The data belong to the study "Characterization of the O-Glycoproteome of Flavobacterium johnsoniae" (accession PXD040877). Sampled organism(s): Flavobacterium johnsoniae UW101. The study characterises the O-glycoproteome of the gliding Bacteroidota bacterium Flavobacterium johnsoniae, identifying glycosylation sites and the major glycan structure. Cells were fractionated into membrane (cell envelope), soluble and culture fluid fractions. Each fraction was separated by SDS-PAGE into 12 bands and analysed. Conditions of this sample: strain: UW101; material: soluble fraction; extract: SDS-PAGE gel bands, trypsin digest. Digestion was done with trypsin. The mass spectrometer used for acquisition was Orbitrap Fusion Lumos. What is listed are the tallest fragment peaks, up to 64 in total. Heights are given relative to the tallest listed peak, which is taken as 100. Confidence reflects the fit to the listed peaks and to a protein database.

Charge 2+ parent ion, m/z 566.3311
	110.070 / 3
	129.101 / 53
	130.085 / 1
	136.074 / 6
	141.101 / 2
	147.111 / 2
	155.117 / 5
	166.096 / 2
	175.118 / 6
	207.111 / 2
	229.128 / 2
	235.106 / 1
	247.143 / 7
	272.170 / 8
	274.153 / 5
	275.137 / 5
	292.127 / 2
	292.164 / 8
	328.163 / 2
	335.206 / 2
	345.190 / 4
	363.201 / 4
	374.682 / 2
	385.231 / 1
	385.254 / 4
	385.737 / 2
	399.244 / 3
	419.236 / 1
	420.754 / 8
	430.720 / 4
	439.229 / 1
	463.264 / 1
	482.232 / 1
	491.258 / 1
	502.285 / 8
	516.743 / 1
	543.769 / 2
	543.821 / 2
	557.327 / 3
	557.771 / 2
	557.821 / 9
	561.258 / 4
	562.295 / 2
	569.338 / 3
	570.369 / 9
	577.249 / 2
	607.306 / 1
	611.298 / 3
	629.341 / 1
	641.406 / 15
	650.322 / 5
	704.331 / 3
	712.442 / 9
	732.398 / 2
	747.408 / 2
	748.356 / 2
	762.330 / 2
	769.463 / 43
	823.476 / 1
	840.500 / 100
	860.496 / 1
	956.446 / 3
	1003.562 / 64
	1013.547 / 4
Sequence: KYAGAAK(cam)LPR
Assignment confidence: high, 90%
Modified residues: carbamidomethylation on K7 | Elemental formula: C51H86N16O13 | Bonds covered: 9 of 9 | Order not shown by the fragments: none
Ion assignments: {"y8": 840.500, "y9": 1003.562, "y7": 769.463, "y5": 641.406, "precursor-NH3^2+": 557.821, "y6": 712.442, "y4": 570.369, "y2": 272.170, "b2": 292.164, "y9^2+": 502.285, "y8^2+": 420.754, "imm Y": 136.074, "y1": 175.118, "b2-NH3": 275.137, "b2-H2O": 274.153, "b3": 363.201, "y3": 385.254, "b3-H2O": 345.190, "precursor-H2O^2+": 557.327, "b6": 562.295, "internal YA-CO": 207.111, "a3": 335.206, "b7": 747.408, "internal YAG": 292.127, "a5": 463.264, "b8": 860.496, "b5": 491.258, "y7^2+": 385.231, "internal YA": 235.106, "y8-NH3": 823.476}